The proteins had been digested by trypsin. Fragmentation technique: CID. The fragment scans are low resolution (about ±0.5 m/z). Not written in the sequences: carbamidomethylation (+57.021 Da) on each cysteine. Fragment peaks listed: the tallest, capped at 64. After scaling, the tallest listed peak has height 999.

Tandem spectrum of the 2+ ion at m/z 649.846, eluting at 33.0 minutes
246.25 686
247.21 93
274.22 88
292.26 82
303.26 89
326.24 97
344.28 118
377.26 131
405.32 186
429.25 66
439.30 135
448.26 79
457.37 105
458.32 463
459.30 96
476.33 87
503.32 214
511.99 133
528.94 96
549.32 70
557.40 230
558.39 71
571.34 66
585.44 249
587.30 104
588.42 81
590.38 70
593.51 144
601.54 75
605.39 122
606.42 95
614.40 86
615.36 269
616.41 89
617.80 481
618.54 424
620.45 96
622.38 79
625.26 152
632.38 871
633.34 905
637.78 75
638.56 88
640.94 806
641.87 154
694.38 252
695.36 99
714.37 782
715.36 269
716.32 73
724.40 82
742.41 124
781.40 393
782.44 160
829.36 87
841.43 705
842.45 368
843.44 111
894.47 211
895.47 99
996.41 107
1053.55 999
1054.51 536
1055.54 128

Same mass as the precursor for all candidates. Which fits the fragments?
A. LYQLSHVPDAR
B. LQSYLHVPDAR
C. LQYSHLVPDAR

Candidate A. For the b and y ions, the match counts are 13 for A, 10 for B and 10 for C.

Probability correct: 0.99
Ions assigned: 246.25 y(2), 377.26 a(3), 405.32 b(3), 458.32 y(4), 459.30 y(4) isotope, 511.99 y(9)^2, 557.40 y(5), 558.39 y(5) isotope, 587.30 b(5)-H2O, 593.51 y(10)^2, 605.39 b(5), 640.94 precursor-H2O^2, 694.38 y(6), 695.36 y(6) isotope, 724.40 b(6)-H2O, 742.41 b(6), 781.40 y(7), 782.44 y(7) isotope, 841.43 b(7), 842.45 b(7) isotope, 894.47 y(8), 895.47 y(8) isotope, 1053.55 b(9), 1054.51 b(9) isotope